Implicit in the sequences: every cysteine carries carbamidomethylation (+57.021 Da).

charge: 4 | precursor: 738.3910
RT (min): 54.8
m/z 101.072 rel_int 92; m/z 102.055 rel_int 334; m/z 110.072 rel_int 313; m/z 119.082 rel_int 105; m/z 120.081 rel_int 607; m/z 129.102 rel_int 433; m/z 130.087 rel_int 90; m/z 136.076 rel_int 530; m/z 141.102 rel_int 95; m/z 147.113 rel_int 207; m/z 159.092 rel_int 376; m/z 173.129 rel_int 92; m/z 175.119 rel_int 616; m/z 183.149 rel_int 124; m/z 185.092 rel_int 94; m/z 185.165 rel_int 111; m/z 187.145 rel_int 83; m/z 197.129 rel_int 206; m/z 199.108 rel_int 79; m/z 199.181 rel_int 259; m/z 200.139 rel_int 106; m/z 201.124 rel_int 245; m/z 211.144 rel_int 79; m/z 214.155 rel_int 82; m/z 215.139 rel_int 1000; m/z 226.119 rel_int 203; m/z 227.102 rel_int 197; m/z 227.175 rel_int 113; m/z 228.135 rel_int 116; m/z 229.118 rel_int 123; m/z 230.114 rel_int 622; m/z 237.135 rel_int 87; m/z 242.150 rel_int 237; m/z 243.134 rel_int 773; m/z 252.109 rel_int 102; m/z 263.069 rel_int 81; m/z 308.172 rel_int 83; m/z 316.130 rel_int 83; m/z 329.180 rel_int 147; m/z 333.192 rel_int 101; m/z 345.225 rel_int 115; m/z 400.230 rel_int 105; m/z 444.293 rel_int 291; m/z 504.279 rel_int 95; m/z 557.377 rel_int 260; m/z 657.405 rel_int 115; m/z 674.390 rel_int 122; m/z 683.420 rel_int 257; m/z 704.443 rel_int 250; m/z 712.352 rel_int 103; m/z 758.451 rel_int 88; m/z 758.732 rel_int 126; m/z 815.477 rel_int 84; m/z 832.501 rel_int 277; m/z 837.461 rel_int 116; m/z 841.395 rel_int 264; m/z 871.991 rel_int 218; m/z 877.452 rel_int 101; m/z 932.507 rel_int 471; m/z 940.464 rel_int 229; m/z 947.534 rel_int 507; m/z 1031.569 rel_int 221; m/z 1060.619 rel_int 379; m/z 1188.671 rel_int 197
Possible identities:
1. LETQVWEAHNPLTDKQIDQFLVVAR (confidence 90%)
Calculated mass: 2949.5349 Da
Share of listed intensity explained: 61%
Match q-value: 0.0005
Species: Homo sapiens
Precursor neutral mass: 2949.535 Da
Order taken from the database: L1-E2, T3-N10, P11-K15, V23-A24
Fragment assignments:
m/z 101.072 rel_int 92 ion imm(Q); m/z 102.055 rel_int 334 ion imm(E); m/z 110.072 rel_int 313 ion imm(H); m/z 119.082 rel_int 105 ion unknown; m/z 120.081 rel_int 607 ion imm(F); m/z 129.102 rel_int 433 ion unknown; m/z 130.087 rel_int 90 ion unknown; m/z 136.076 rel_int 530 ion unknown; m/z 141.102 rel_int 95 ion unknown; m/z 147.113 rel_int 207 ion unknown; m/z 159.092 rel_int 376 ion imm(W); m/z 173.129 rel_int 92 ion unknown; m/z 175.119 rel_int 616 ion y1; m/z 183.149 rel_int 124 ion int PL-CO; m/z 185.092 rel_int 94 ion unknown; m/z 185.165 rel_int 111 ion unknown; m/z 187.145 rel_int 83 ion unknown; m/z 197.129 rel_int 206 ion unknown; m/z 199.108 rel_int 79 ion unknown; m/z 199.181 rel_int 259 ion unknown; m/z 200.139 rel_int 106 ion int QV-CO; m/z 201.124 rel_int 245 ion int ID-CO; m/z 211.144 rel_int 79 ion int PL; m/z 214.155 rel_int 82 ion int QI-CO; m/z 215.139 rel_int 1000 ion a2; m/z 226.119 rel_int 203 ion unknown; m/z 227.102 rel_int 197 ion unknown; m/z 227.175 rel_int 113 ion unknown; m/z 228.135 rel_int 116 ion int QV; m/z 229.118 rel_int 123 ion int ID; m/z 230.114 rel_int 622 ion int TQ; m/z 237.135 rel_int 87 ion unknown; m/z 242.150 rel_int 237 ion int QI; m/z 243.134 rel_int 773 ion b2; m/z 252.109 rel_int 102 ion int HN; m/z 263.069 rel_int 81 ion unknown; m/z 308.172 rel_int 83 ion unknown; m/z 316.130 rel_int 83 ion int WE; m/z 329.180 rel_int 147 ion int TQV; m/z 333.192 rel_int 101 ion unknown; m/z 345.225 rel_int 115 ion y3; m/z 400.230 rel_int 105 ion unknown; m/z 444.293 rel_int 291 ion y4; m/z 504.279 rel_int 95 ion unknown; m/z 557.377 rel_int 260 ion y5; m/z 657.405 rel_int 115 ion unknown; m/z 674.390 rel_int 122 ion unknown; m/z 683.420 rel_int 257 ion unknown; m/z 704.443 rel_int 250 ion y6; m/z 712.352 rel_int 103 ion unknown; m/z 758.451 rel_int 88 ion unknown; m/z 758.732 rel_int 126 ion unknown; m/z 815.477 rel_int 84 ion y7-NH3; m/z 832.501 rel_int 277 ion y7; m/z 837.461 rel_int 116 ion unknown; m/z 841.395 rel_int 264 ion unknown; m/z 871.991 rel_int 218 ion y15++; m/z 877.452 rel_int 101 ion unknown; m/z 932.507 rel_int 471 ion unknown; m/z 940.464 rel_int 229 ion unknown; m/z 947.534 rel_int 507 ion y8; m/z 1031.569 rel_int 221 ion unknown; m/z 1060.619 rel_int 379 ion y9; m/z 1188.671 rel_int 197 ion y10

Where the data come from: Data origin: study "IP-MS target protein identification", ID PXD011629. Sample conditions: material: SDS-PAGE gel band of immunoprecipitate; treatment: immunoprecipitation with monoclonal antibody; extract: antibody pull-down, in-gel digest. Proteolysis was carried out with trypsin. Fragmentation | HCD.